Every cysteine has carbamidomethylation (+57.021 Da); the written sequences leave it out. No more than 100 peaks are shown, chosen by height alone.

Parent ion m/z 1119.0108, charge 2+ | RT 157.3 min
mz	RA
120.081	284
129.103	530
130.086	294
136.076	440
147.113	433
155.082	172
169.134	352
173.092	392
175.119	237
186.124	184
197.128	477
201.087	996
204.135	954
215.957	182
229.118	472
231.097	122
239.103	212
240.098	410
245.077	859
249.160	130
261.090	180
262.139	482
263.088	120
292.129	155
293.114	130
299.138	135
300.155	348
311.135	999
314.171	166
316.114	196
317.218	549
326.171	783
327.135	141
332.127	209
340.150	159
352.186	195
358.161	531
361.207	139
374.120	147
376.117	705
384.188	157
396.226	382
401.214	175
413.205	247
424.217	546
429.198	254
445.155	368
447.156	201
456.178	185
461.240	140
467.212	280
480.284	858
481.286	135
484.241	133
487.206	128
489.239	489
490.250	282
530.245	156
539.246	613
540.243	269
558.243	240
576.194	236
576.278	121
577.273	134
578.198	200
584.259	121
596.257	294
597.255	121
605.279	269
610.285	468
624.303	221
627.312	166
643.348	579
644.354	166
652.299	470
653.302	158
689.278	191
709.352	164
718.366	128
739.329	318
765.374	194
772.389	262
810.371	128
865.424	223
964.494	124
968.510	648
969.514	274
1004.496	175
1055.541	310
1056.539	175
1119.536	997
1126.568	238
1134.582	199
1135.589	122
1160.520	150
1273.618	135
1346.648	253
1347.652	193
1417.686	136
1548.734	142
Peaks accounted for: y1 +K at 147.113, y2 +G at 204.135, y3 +I at 317.218, y4 +Y at 480.284, y5 +Y at 643.348, y6 +E at 772.389, y8 +PV at 968.510, y9 +S at 1055.541, y10 +A at 1126.568, y12 +GY at 1346.648, y13 +A at 1417.686, y13++ at 709.352, y14 +M at 1548.734, b2 +AE at 201.087, b3 +I at 314.171, b4 +D at 429.198, b5 +E at 558.243, b6 +M at 689.278, y1-H2O at 129.103, y1-NH3 at 130.086, y2-H2O at 186.124, a2 at 173.092, a5 at 530.245, internal AGY at 292.129, internal PVE at 326.171, internal EID-H2O at 340.150, internal EID at 358.161, internal DEM at 376.117, internal SPVE at 413.205, internal EYY at 456.178, internal EIDE at 487.206, internal PVEYY at 652.299, imm Y at 136.076, y4 13C at 481.286, y5 13C at 644.354, internal PVEYY 13C at 653.302, y8 13C at 969.514, y9 13C at 1056.539, y12 13C at 1347.652
Sequence: AEIDEMMAGYASPVEYYIGK (99%)
Elemental formula: C100H149N21O33S2
Calculated mass: 2236.0068 Da
Precursor mass error: +0.1 ppm
Explained intensity: 45%
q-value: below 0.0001
Organism: Proteus mirabilis
Neutral mass: 2236.007 Da

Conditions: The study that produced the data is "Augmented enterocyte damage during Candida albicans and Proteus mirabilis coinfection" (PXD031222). Organisms in this study: Candida albicans and Proteus mirabilis HI4320. Conditions of this sample: strain: HI4320; medium: KBM cell culture medium; treatment: none (unconditioned medium); time: 5 h. Proteins were cut into peptides with trypsin. Mass spectrometer used: Q Exactive HF.